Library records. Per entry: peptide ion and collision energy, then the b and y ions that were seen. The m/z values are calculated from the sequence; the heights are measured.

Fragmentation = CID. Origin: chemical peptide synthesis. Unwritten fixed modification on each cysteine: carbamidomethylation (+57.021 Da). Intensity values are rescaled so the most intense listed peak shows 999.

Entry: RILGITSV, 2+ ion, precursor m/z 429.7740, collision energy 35
205.118=256 (y2),270.192=51 (b2),306.166=628 (y3),
327.719=13 (b6++),371.235=90 (b7++),383.277=64 (b3),
440.298=13 (b4),476.271=38 (y5),553.382=999 (b5),
589.356=38 (y6),654.430=448 (b6),741.462=307 (b7)

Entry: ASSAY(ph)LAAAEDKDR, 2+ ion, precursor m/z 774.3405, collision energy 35
290.146=60 (y2),317.146=10 (b4),402.696=10 (y7++),
418.241=350 (y3),438.215=10 (y8++),494.757=40 (y9++),
533.268=350 (y4),560.175=140 (b5),616.271=210 (y10++),
629.771=20 (b12++),651.790=320 (y11++),662.310=460 (y5),
673.259=140 (b6),687.285=50 (b13++),695.306=749 (y12++),
733.348=989 (y6),738.822=150 (y13++),744.296=360 (b7),
804.385=999 (y7),815.333=220 (b8),875.422=859 (y8),
886.371=120 (b9),988.506=609 (y9),1015.413=90 (b10),
1130.440=130 (b11),1231.535=150 (y10),1258.535=20 (b12),
1302.573=70 (y11),1373.562=230 (b13),1389.605=30 (y12)

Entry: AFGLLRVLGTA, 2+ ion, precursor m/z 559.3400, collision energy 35
191.103=70 (y2),219.113=60 (b2),248.124=180 (y3),
276.134=80 (b3),361.208=120 (y4),389.218=100 (b4),
421.777=70 (y8++),435.782=60 (b8++),450.287=50 (y9++),
460.277=80 (y5),464.292=20 (b9++),502.302=200 (b5),
514.816=440 (b10++),523.821=70 (y10++),616.378=160 (y6),
658.404=100 (b6),729.462=270 (y7),757.472=170 (b7),
842.546=30 (y8),870.556=999 (b8),899.567=210 (y9),
927.577=110 (b9)

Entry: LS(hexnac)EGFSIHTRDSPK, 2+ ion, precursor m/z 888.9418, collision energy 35
331.198=599 (y3),404.203=40 (b2),420.720=20 (y7++),
446.225=120 (y4),477.262=20 (y8++),520.778=40 (y9++),
533.245=20 (b3),537.759=30 (b8++),588.283=30 (b9++),
590.267=20 (b4),594.312=170 (y10++),602.326=230 (y5),
622.823=919 (y11++),666.333=380 (b10++),687.344=450 (y12++),
703.373=559 (y6),723.847=470 (b11++),737.335=30 (b5),
767.363=50 (b12++),815.889=130 (b13++),824.367=100 (b6),
832.400=150 (y13++),840.432=999 (y7),953.516=240 (y8),
1040.548=340 (y9),1074.510=40 (b8),1187.617=120 (y10),
1244.638=969 (y11),1331.659=340 (b10),1373.681=140 (y12),
1446.686=909 (b11),1533.718=260 (b12),1630.771=30 (b13)

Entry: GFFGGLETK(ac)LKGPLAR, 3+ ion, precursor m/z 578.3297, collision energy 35
205.097=70 (b2),352.166=80 (b3),409.187=60 (b4),
456.293=20 (y4),462.803=40 (y8++),466.208=30 (b5),
513.314=310 (y5),610.837=120 (b11++),634.390=90 (y11++),
639.348=20 (b12++),641.409=10 (y6),662.901=260 (y12++),
691.412=919 (y13++),708.335=20 (b7),764.946=999 (y14++),
809.383=20 (b8),979.488=10 (b9),1092.572=80 (b10)

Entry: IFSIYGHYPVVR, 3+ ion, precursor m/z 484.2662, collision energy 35
261.160=130 (b2),348.192=10 (b3),414.230=20 (y7++),
470.309=30 (y4),495.761=100 (y8++),552.303=40 (y9++),
595.819=999 (y10++),669.354=170 (y11++)

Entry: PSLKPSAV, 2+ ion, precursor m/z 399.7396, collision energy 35
118.086=70 (y1),185.092=440 (b2),189.123=70 (y2),
298.176=130 (b3),305.682=10 (b6++),341.200=669 (b7++),
373.208=420 (y4),426.271=170 (b4),501.303=290 (y5),
523.324=20 (b5),610.356=90 (b6),614.387=999 (y6),
681.393=529 (b7),701.419=899 (y7)

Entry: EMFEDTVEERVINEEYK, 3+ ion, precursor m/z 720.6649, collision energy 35
261.090=20 (b2),310.176=20 (y2),398.198=30 (y6++),
439.219=10 (y3),525.783=70 (y8++),568.261=20 (y4),
590.304=170 (y9++),654.825=509 (y10++),682.304=170 (y5),
683.303=60 (b11++),704.359=240 (y11++),754.883=360 (y12++),
795.388=130 (y6),796.867=80 (b13++),812.397=999 (y13++),
876.918=579 (y14++),894.457=30 (y7),950.452=470 (y15++)